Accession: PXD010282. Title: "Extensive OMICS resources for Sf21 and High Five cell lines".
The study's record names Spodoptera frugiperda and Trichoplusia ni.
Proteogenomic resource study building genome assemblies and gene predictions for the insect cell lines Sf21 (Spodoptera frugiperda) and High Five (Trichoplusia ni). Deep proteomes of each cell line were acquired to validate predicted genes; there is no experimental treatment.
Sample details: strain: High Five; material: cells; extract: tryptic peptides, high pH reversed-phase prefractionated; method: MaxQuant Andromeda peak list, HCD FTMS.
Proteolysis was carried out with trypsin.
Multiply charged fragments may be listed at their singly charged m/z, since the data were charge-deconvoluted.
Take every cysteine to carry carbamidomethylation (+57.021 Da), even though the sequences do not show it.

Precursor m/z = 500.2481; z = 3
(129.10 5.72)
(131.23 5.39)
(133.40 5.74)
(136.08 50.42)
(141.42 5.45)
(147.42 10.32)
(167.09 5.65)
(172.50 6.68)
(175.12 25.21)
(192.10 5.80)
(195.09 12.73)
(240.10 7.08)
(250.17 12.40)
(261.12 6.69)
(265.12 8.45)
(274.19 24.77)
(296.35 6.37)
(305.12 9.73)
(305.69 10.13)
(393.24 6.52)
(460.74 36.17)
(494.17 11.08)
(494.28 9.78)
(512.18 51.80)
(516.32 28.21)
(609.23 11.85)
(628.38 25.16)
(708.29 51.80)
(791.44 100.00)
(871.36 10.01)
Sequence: GHDSDPVYEPVKR, 99%
Theoretical neutral mass: 1497.7212 Da
Precursor mass error: +0.8 ppm
Bonds covered: 7 of 12
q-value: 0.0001
Taxon: Trichoplusia ni
Order not shown by the fragments: G1-H2, D3-D5, P10-K12
Marked peaks: 136.08 (imm Y), 167.09 (a2), 175.12 (y1), 195.09 (b2), 250.17 (y4^2), 305.12 (b6^2), 305.69 (y5-H2O^2), 494.17 (b5-H2O), 494.28 (y8^2), 512.18 (b5), 609.23 (b6), 628.38 (y5), 708.29 (b7), 791.44 (y6), 871.36 (b8)